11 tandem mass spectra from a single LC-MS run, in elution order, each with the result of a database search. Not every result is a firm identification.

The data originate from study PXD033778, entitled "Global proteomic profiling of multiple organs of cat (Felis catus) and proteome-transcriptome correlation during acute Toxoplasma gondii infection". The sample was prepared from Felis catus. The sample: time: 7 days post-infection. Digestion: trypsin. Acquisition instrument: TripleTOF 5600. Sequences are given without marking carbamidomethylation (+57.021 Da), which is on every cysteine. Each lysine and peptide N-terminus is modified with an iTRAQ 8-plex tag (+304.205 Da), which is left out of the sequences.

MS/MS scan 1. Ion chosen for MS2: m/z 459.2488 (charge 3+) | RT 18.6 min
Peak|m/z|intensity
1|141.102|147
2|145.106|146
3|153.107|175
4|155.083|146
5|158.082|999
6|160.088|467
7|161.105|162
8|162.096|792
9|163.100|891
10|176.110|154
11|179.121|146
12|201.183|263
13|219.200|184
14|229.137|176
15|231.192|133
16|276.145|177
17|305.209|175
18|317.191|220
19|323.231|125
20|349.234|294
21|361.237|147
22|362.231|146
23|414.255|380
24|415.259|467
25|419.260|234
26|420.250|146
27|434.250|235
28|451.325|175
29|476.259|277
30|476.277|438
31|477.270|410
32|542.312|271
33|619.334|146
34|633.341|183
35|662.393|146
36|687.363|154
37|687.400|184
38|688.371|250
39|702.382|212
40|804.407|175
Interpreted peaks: 305.209 intact tag, 317.191 y3, 362.231 b1, 419.260 b2, 476.277 b3, 542.312 y5, 687.363 b6, 688.371 precursor(2+)
Matches:
1) GGGPGGFQPAAR (90%)
Theoretical neutral mass: 1374.7311 Da
Precursor mass error: -4.7 ppm
Observed mass: 1374.725 Da

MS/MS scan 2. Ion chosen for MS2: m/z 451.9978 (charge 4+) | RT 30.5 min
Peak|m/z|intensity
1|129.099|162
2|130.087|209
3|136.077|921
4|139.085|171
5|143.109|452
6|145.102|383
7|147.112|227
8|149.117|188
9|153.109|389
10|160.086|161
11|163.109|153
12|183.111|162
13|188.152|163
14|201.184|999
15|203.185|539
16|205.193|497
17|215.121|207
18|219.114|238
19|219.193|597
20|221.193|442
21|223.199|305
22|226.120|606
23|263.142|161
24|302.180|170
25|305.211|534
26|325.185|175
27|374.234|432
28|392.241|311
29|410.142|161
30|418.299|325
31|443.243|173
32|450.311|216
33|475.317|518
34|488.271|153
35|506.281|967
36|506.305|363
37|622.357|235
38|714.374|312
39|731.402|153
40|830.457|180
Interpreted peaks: 305.211 intact tag, 418.299 b1, 475.317 b2, 622.357 b3
Matches:
1) LGM[Oxidation]VDAFQGDK (85%)
Theoretical neutral mass: 1803.9650 Da
Precursor mass error: -1.6 ppm
Observed mass: 1803.962 Da

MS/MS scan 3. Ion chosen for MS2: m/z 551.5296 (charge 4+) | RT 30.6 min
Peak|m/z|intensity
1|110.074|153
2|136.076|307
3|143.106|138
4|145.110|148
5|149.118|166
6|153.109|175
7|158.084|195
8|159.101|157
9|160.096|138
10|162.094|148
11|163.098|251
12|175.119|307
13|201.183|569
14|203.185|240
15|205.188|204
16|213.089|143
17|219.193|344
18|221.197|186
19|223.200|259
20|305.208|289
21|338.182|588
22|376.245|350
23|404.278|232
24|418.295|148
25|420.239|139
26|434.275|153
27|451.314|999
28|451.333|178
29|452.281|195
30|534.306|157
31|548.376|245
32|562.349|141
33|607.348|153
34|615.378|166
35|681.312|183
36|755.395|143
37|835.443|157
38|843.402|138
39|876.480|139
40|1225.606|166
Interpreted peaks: 136.076 imm. Y, 175.119 y1, 338.182 y2, 404.278 b1, 681.312 y5, 1225.606 b8
Matches:
1) VTCPNHPDAILVEDYR (90%)
Theoretical neutral mass: 2202.1046 Da
Precursor mass error: -6.9 ppm
Observed mass: 2202.089 Da

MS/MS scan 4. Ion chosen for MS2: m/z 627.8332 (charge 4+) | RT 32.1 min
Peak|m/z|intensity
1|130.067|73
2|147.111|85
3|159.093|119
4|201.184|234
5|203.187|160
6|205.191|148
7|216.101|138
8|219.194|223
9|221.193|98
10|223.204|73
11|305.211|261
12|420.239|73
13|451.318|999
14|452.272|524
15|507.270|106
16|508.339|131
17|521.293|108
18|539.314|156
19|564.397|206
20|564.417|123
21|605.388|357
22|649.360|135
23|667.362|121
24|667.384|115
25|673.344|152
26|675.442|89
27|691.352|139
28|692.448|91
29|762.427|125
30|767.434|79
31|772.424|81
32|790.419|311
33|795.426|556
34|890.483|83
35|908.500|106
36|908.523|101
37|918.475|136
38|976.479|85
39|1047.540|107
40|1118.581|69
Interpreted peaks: 305.211 intact tag, 451.318 y1, 452.272 b1, 521.293 b2-18, 539.314 b2, 564.397 y2, 649.360 b3-18, 667.362 b3, 675.442 y3-17, 691.352 y9-18(2+), 692.448 y3, 767.434 a4, 795.426 b4, 890.483 b5-18, 908.523 b5, 976.479 y14-18(2+)
Matches:
1) FSQQLNSQGCFSQQIK (99%)
Theoretical neutral mass: 2507.3052 Da
Precursor mass error: -0.6 ppm
Observed mass: 2507.304 Da

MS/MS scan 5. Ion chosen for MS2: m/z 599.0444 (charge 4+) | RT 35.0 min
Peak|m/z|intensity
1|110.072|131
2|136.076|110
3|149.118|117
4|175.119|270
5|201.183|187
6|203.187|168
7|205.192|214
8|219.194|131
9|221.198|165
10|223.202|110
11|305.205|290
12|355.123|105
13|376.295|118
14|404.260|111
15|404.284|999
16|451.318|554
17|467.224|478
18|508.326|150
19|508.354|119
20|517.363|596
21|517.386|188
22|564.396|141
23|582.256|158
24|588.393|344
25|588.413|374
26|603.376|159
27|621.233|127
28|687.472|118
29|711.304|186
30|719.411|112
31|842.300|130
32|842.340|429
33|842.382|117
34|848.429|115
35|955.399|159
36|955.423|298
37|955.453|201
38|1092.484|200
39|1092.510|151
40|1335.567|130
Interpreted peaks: 110.072 imm. H, 136.076 imm. Y, 175.119 y1, 404.284 b1, 467.224 y3, 517.363 b2, 582.256 y4, 588.393 b3, 687.472 b4, 711.304 y5, 842.340 y6, 955.423 y7, 955.453 b14-17(2+), 1092.484 y8, 1335.567 y10
Matches:
1) VLAVNQENEHLMEDYER (99%)
Theoretical neutral mass: 2392.1636 Da
Precursor mass error: -6.3 ppm
Observed mass: 2392.148 Da

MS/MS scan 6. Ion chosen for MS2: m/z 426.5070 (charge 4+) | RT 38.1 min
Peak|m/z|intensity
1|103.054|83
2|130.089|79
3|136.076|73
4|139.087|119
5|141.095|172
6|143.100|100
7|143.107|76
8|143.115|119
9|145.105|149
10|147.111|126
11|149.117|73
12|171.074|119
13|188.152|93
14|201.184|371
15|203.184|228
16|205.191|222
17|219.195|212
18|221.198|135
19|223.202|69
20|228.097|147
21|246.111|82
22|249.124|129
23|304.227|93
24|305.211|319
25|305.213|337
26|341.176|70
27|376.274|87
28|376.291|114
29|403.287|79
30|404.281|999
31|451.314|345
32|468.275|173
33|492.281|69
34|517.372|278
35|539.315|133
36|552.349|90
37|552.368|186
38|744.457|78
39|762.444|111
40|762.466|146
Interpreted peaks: 136.076 imm. Y, 305.213 intact tag, 451.314 y1, 468.275 b1, 539.315 b2
Matches:
1) YAILNEPFK (90%)
Theoretical neutral mass: 1701.9915 Da
Precursor mass error: +4.3 ppm
Observed mass: 1701.999 Da

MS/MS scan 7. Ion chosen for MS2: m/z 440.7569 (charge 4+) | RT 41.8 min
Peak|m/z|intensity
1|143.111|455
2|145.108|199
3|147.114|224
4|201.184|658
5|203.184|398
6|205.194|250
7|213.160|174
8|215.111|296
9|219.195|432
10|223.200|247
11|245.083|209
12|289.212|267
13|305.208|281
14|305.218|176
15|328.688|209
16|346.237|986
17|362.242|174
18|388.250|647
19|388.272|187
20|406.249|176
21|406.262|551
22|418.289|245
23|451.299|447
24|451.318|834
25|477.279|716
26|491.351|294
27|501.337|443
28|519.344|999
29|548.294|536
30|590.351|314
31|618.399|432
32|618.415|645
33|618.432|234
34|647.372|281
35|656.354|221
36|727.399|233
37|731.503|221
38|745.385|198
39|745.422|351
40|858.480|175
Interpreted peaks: 451.318 y1, 548.294 b3, 647.372 b4
Matches:
1) GGEVAFPLFSK (65%)
2) TLVEDLFADK picked at isotope +1 (10%)
The fragments do not clearly separate these candidates.
Observed mass: 1758.998 Da

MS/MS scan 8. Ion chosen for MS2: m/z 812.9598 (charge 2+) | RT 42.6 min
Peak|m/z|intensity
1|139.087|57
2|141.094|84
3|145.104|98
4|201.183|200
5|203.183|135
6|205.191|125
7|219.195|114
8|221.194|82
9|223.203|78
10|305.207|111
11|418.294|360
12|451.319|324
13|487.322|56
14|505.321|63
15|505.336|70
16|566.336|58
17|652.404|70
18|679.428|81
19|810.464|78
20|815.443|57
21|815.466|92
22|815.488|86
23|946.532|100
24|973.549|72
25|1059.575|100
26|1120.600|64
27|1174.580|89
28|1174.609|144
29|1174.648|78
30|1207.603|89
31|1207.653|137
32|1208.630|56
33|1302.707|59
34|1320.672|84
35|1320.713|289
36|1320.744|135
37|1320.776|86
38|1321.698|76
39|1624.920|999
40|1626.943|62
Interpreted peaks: 418.294 b1, 451.319 y1, 487.322 b2-18, 505.336 b2, 566.336 y2, 652.404 b3, 679.428 y3, 810.464 y4, 815.466 b4, 973.549 y5, 1059.575 b6, 1120.600 y6, 1174.609 b7, 1207.653 y7, 1624.920 precursor
Matches:
1) LSFYMLDK (99%)
Theoretical neutral mass: 1623.9156 Da
Precursor mass error: -6.5 ppm
Observed mass: 1623.905 Da

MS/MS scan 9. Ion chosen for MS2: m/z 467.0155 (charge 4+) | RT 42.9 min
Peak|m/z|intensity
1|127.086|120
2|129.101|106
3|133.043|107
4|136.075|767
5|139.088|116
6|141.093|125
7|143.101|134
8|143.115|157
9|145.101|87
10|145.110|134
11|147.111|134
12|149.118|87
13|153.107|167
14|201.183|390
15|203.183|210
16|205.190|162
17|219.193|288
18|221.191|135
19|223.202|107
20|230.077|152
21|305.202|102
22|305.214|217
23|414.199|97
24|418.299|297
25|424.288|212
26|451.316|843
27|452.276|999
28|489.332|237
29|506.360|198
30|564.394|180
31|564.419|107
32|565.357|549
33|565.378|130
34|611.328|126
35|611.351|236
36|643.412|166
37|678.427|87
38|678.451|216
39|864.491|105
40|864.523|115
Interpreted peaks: 133.043 imm. C(cam), 136.075 imm. Y, 230.077 int DN, 305.214 intact tag, 414.199 int LADN, 424.288 a1, 451.316 y1, 452.276 b1, 565.357 b2, 611.351 y2, 678.451 b3, 864.523 b5
Matches:
1) FLLADNLYCK (99%)
Theoretical neutral mass: 1864.0378 Da
Precursor mass error: -2.6 ppm
Observed mass: 1864.033 Da

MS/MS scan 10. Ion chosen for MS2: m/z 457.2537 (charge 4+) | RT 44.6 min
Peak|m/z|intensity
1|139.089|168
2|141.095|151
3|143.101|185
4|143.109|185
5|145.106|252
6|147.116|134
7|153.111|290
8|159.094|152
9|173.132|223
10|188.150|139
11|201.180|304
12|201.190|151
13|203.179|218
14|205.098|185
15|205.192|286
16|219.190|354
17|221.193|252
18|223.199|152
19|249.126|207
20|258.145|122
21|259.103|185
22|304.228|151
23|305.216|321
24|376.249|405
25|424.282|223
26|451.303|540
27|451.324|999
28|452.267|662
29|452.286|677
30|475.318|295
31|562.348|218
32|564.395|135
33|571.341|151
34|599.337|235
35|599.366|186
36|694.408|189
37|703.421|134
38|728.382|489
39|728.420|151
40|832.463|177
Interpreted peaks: 258.145 int GSL, 424.282 a1, 451.324 y1, 452.286 b1, 562.348 y2-17, 694.408 y3, 728.382 b3
Matches:
1) FFEFGSLDQK (90%)
Theoretical neutral mass: 1824.9872 Da
Precursor mass error: -0.8 ppm
Observed mass: 1824.986 Da

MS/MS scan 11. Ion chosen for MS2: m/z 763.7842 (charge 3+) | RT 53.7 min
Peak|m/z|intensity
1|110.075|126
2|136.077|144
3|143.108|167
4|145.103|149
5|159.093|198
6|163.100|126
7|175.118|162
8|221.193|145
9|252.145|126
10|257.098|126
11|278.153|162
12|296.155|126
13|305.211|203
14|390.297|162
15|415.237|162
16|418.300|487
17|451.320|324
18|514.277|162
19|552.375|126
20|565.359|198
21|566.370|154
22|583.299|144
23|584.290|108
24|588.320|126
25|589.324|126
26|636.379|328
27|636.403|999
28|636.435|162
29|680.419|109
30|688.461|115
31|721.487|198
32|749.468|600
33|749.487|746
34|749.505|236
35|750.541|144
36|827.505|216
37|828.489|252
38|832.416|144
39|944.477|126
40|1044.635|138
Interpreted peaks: 305.211 intact tag, 390.297 a1, 418.300 b1, 451.320 y1, 552.375 y2, 565.359 b2, 636.403 b3, 680.419 y3, 721.487 a4, 749.487 b4, 827.505 y4, 1044.635 b7
Matches:
1) IFAIPPTFASIFQTK (99%)
Theoretical neutral mass: 2288.3394 Da
Precursor mass error: -3.8 ppm
Observed mass: 2288.331 Da